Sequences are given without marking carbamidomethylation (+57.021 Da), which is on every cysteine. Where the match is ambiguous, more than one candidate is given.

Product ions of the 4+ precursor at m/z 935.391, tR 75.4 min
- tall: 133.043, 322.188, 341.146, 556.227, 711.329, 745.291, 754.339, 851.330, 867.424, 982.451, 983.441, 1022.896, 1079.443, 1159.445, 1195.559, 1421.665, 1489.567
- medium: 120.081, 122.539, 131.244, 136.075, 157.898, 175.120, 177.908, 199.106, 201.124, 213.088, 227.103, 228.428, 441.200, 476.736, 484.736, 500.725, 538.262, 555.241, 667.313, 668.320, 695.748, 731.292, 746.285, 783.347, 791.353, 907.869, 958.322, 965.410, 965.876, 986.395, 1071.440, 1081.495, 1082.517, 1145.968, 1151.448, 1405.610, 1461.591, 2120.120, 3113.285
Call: GDACKDDFDHDNVPDIDDICPENVDISETDFR
ID confidence: 99%
Modified residues: only the fixed ones | Theoretical neutral mass: 3737.5370 Da | Explained intensity: 74% | Bonds covered: 15 of 31 | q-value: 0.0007 | Protein's organism: Rattus norvegicus | Precursor neutral mass: 3737.535 Da | Residues whose order the peaks leave open: G1-N12, P14-D15, P21-E22, N23-V24, T29-D30
Assigned peaks: imm(F) (120.08), imm(C(cam)) (133.04), y1 (175.12), int PE-CO (199.11), int IS (201.12), int PD (213.09), int PE (227.10), y2 (322.19), int PEN (341.15), int PDID (441.20), y4 (538.26), int PENVD (555.24), int PDIDD (556.23), y5 (667.31), b12^2+ (695.75), y12^2+ (711.33), b13^2+ (745.29), y6 (754.34), y13^2+ (791.35), b15^2+ (851.33), y7 (867.42), b16^2+ (907.87), y8-NH3 (965.41), y8 (982.45), b18^2+ (1022.90), b19^2+ (1079.44), b20^2+ (1159.45), y10 (1195.56), y12 (1421.67), b13 (1489.57)

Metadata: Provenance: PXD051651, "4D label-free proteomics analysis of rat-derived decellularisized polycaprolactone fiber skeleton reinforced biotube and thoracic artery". The sample was taken from Rattus norvegicus. Sample conditions: material: decellularized polycaprolactone fiber reinforced biotube. Enzyme used for proteolysis: trypsin. Spectra were recorded on Orbitrap Fusion using HCD fragmentation.